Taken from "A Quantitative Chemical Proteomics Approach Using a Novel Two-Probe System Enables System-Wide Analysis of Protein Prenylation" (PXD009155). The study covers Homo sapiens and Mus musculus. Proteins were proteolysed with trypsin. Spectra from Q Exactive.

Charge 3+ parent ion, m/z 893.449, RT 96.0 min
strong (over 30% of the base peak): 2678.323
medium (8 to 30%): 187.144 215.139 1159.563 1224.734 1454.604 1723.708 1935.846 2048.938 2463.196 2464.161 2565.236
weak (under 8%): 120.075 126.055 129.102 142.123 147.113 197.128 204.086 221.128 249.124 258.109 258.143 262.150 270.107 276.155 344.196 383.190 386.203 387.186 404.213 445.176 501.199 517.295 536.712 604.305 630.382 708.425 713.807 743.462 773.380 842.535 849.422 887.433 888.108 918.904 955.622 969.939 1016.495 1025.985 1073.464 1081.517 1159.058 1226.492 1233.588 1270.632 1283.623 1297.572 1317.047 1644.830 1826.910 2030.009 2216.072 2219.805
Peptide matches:
* ITFTGEADQAPGVEPGDIVLLLQEK, carrying a potassium ion in place of a proton (+37.956 Da) at an undetermined site [90%]
Precursor neutral mass: 2677.325 Da
Annotated peaks:
y1	147.113
y2	276.155
y3	404.213
y4	517.295
y5	630.382
y6	743.462
y7	842.535
y8	955.622
y11	1224.734
y19	2030.009
y21	2216.072
y22++	1159.058
y23	2464.161
y24	2565.236
b2	215.139
b12	1226.492
b14	1454.604
b17	1723.708
b19	1935.846
b20	2048.938
y1-H2O	129.102
y2-H2O	258.143
y3-H2O	386.203
y3-NH3	387.186
b2-H2O	197.128
b3-H2O	344.196
a2	187.144
precursor-H2O+++	887.433
precursor	2678.323
TF-CO internal	221.128
TF internal	249.124
QE internal	258.109
PGD internal	270.107
PGVE internal	383.190